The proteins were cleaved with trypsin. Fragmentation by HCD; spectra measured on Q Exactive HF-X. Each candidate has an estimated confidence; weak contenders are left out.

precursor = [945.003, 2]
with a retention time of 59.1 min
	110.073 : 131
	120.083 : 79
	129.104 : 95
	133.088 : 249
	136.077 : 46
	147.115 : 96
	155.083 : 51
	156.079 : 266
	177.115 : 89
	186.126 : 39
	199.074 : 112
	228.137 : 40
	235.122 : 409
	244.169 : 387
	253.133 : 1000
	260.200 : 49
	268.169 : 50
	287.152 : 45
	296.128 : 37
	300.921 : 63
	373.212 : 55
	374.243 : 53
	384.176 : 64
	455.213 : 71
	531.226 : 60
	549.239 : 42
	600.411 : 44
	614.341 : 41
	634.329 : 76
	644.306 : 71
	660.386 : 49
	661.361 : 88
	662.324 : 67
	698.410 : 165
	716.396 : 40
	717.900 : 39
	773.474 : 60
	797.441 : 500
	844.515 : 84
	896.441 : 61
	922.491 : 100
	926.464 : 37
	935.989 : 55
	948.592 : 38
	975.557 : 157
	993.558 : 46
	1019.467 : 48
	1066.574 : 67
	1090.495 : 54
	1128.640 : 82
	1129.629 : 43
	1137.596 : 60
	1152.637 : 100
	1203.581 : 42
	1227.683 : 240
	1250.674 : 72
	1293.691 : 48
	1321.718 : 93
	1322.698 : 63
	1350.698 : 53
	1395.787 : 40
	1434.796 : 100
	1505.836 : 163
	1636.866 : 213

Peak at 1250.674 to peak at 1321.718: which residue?
Difference 71.044, in line with alanine (A) (residue mass 71.037).

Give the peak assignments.
156.079 (y1), 253.133 (y2), 384.176 (y3), 455.213 (y4), 993.558 (y10), 1227.683 (y12), 614.341 (y12^2+), 549.239 (b6), 662.324 (b7), 896.441 (b9), 1137.596 (b12), 1250.674 (b13), 1321.718 (b14), 661.361 (b14^2+), 1434.796 (b15), 717.900 (b15^2+), 1505.836 (b16), 1636.866 (b17), 235.122 (y2-H2O), 531.226 (b6-H2O), 644.306 (b7-H2O), 634.329 (a7), 935.989 (p-H2O^2+), 268.169 (int GLP), 110.073 (imm H), 120.083 (imm F)

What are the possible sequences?
TGGEFGLPHGLAIAIAMPH (confidence 0.99)